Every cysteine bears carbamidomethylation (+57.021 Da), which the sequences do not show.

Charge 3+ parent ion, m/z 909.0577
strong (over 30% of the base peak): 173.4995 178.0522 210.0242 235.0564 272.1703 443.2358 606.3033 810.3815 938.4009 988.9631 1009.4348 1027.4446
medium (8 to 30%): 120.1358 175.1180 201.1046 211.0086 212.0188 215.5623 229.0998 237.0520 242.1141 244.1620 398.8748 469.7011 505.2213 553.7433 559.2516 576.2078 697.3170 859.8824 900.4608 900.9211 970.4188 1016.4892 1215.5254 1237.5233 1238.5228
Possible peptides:
* [+42.0106]-AQETNHSQAPMLCSTGCGFYGNPR, probability 0.99
Chemical formula: C112H169N35O39S3
Mass error: +1.2 ppm
Cleavages seen: 13 of 23
Protein match: AN1-type zinc finger protein 6 (Zfand6, Q9DCH6)
Position in protein: 2-25
Residues the ladder does not order: A1-Q2, E3-Q8, L12-C13, S14-T15, G18-F19, G21-N22
Assignments: 175.1180 y1, 272.1703 y2, 443.2358 y4, 606.3033 y5, 810.3815 y7, 970.4188 y8, 1027.4446 y9, 1215.5254 y11, 242.1141 b2, 938.4009 b8, 469.7011 b8^2, 1009.4348 b9, 505.2213 b9^2, 553.7433 b10^2, 1237.5233 b11, 201.1046 int PM-CO, 229.0998 int PM

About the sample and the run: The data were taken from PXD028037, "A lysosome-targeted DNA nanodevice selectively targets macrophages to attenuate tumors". Sampled organism(s): Mus musculus. Peptides were produced with trypsin as the protease. The measurements used Orbitrap Fusion Lumos as the mass spectrometer and HCD for fragmentation.